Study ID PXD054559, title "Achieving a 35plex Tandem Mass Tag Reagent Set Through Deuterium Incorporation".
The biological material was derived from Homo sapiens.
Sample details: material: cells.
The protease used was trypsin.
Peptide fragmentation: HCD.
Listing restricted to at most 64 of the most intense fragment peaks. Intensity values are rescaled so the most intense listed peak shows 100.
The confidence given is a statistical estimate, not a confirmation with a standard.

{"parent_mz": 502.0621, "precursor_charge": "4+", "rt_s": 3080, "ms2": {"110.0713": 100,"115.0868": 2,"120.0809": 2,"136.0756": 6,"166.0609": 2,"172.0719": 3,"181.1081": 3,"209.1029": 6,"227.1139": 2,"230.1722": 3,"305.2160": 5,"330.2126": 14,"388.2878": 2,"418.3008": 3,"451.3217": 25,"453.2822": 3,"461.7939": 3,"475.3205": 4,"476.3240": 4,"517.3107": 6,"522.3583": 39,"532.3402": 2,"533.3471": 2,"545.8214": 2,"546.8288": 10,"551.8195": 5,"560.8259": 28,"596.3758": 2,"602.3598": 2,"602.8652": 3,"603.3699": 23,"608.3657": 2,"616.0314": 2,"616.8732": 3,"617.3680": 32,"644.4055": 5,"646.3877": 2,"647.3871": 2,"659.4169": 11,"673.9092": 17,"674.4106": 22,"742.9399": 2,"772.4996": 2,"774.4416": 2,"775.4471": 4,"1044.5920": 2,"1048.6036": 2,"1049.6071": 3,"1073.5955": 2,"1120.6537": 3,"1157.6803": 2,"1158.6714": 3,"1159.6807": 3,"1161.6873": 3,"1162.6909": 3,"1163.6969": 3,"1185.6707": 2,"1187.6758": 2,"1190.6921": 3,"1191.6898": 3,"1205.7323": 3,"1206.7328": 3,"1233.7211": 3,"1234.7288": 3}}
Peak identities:
y1	451.3217
y2	522.3583
y3	659.4169
y3^2	330.2126
y4	772.4996
b1	418.3008
b5^2	453.2822
b6^2	517.3107
b7	1120.6537
b7^2	560.8259
b8	1233.7211
b8^2	617.3680
b9^2	673.9092
b3-NH3	644.4055
b7-H2O^2	551.8195
b8-H2O^2	608.3657
a8	1205.7323
int(HA-CO)	181.1081
int(HA)	209.1029
Imm-H	110.0713
Imm-F	120.0809
whole tag	305.2160
b9^2 M+1	674.4106
a8 M+1	1206.7328
b8 M+1	1234.7288
Hits:
  (+304.21)-LSRPFQSIIHAK(+304.21) [99%]
Calculated mass: 2004.2130 Da | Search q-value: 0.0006 | Protein: Mitogen-activated protein kinase 14 (MAPK14, Q16539) | Position in protein: 55-66 | Protein's organism: Homo sapiens